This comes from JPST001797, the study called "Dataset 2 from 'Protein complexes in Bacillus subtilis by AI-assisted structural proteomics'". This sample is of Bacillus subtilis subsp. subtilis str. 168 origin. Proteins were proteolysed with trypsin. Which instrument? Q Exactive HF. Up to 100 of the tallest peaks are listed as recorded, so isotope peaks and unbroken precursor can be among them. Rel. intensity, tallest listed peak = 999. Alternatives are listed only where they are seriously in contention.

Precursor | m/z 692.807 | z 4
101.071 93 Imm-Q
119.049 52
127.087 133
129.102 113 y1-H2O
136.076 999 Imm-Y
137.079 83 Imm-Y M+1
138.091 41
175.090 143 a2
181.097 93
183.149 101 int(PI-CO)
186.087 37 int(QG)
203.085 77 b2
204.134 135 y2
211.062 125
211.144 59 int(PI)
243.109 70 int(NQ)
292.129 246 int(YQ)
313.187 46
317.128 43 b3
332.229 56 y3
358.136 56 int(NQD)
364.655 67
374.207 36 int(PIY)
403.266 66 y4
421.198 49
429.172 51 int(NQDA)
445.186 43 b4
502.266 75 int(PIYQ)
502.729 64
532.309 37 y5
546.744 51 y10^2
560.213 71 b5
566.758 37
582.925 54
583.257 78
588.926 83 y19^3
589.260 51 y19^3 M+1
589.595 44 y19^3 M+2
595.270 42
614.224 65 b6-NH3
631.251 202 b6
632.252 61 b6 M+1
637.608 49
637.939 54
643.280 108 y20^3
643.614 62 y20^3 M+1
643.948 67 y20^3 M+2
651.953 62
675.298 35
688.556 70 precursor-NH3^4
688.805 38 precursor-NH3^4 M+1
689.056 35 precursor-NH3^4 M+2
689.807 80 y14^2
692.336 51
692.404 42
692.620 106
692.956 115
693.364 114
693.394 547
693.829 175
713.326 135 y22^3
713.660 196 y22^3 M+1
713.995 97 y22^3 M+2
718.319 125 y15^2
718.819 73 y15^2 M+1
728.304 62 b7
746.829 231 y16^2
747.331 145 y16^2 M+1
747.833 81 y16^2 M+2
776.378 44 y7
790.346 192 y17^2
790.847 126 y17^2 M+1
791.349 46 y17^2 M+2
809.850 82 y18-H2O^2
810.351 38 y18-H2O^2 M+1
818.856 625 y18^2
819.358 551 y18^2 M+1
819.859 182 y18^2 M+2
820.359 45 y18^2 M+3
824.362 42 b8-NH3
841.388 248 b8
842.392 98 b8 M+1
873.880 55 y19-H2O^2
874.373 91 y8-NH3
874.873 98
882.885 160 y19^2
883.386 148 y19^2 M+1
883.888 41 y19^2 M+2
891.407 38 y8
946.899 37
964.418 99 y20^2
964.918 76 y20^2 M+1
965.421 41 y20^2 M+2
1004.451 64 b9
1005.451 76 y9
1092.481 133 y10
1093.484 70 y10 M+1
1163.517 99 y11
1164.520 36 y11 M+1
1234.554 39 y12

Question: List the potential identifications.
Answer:
* AMNQDAPIYQGSGGGSAASNDDEEAKGK - secure, 99%

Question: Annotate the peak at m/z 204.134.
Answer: m/z 204.134 is labelled y2, which refers to the last 2 residues (GK), charge 1+.

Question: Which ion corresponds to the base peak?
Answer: The ion Imm-Y gives the peak at m/z 136.076; it corresponds to the immonium ion of tyrosine.

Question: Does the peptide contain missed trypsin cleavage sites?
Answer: Missed cleavages: 1; C-terminal to K26.

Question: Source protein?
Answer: PTS system fructose-specific EIIABC component (fruA, P71012), residues 265 to 292.